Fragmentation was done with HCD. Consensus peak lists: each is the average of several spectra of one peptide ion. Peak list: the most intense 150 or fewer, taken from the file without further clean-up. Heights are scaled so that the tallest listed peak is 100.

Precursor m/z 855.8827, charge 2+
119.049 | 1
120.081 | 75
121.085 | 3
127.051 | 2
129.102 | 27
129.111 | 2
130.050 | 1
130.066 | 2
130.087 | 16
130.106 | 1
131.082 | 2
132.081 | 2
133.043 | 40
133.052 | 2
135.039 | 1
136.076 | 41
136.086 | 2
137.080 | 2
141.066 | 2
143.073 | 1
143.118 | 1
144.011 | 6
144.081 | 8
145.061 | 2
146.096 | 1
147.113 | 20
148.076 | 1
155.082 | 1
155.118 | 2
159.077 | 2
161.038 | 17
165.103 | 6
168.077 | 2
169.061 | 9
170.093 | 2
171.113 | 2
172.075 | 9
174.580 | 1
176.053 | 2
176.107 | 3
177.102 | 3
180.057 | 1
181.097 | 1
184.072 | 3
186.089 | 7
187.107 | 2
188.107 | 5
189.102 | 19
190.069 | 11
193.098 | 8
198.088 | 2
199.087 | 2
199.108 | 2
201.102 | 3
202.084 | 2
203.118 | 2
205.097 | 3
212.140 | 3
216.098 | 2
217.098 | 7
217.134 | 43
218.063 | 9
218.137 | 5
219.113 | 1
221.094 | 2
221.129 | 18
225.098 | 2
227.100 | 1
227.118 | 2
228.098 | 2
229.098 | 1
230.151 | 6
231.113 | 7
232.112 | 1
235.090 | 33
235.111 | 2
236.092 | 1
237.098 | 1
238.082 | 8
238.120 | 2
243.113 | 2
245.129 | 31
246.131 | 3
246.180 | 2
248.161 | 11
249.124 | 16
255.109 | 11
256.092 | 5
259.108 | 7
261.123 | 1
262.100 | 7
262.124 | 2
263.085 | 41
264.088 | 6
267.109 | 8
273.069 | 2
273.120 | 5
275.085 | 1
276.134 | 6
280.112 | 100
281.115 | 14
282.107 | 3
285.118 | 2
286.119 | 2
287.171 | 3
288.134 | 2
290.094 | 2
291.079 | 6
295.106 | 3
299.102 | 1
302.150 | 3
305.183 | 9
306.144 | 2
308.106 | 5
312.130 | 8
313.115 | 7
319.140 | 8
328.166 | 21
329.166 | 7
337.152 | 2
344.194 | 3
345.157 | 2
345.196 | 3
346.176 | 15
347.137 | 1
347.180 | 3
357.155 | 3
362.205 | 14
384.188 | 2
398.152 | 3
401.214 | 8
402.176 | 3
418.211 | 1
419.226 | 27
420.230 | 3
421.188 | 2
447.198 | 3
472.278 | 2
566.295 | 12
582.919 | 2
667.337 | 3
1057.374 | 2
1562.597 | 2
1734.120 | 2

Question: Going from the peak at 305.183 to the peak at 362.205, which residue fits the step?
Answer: Spacing 57.022 -> glycine (G), residue mass 57.021.

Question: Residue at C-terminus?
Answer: Lysine, symbol K.

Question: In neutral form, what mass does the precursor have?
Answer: The value is 1709.751 Da, the product of (m/z − 1.00728) and 2.

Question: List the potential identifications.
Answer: C[Carbamidomethyl]FQGSGYPFTFGGGTK (0.99)

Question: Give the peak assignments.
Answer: 120.081 -> immonium F, 121.085 -> immonium F+i, 127.051 -> int(GS-H2O), 129.102 -> y1-H2O, 130.087 -> y1-NH3, 131.082 -> int(GT-CO), 133.043 -> a1, 136.076 -> immonium Y, 137.080 -> immonium Y+i, 141.066 -> int(GT-H2O), 145.061 -> int(GS), 147.113 -> y1, 159.077 -> int(GT), 172.075 -> int(GGG), 177.102 -> int(FG-CO), 184.072 -> int(GSG-H2O), 186.089 -> int(QG), 193.098 -> int(GY-CO), 198.088 -> int(GGT-H2O), 202.084 -> int(GSG), 205.097 -> int(FG), 216.098 -> int(GGT), 217.134 -> int(PF-CO), 218.137 -> int(PF-CO)+i, 221.094 -> int(GY), 221.129 -> int(FT-CO), 230.151 -> y2-H2O, 231.113 -> int(FT-H2O), 232.112 -> int(FT-H2O)+i, 245.129 -> int(PF), 246.131 -> int(PF)+i, 248.161 -> y2, 249.124 -> int(FT), 255.109 -> int(QGS-H2O), 261.123 -> int(YP), 262.124 -> int(FGG), 273.120 -> int(QGS), 276.134 -> int(FQ), 280.112 -> a2, 281.115 -> a2+i, 287.171 -> y3-H2O, 288.134 -> int(TFG-H2O), 290.094 -> b2-H2O, 305.183 -> y3, 306.144 -> int(TFG), 308.106 -> b2, 319.140 -> int(FGGG), 328.166 -> int(PFT-H2O), 329.166 -> int(PFT-H2O)+i, 344.194 -> y4-H2O, 346.176 -> int(PFT), 347.180 -> int(PFT)+i, 362.205 -> y4, 401.214 -> y5-H2O, 419.226 -> y5, 420.230 -> y5+i, 566.295 -> y6, 667.337 -> y7

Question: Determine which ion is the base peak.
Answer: m/z 280.112 is a2: the first 2 residues (CF), charge 1+, minus CO.

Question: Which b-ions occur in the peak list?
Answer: b2.

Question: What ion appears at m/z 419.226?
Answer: The peak at m/z 419.226 is assigned to y5, which represents the last 5 residues (GGGTK), charge 1+.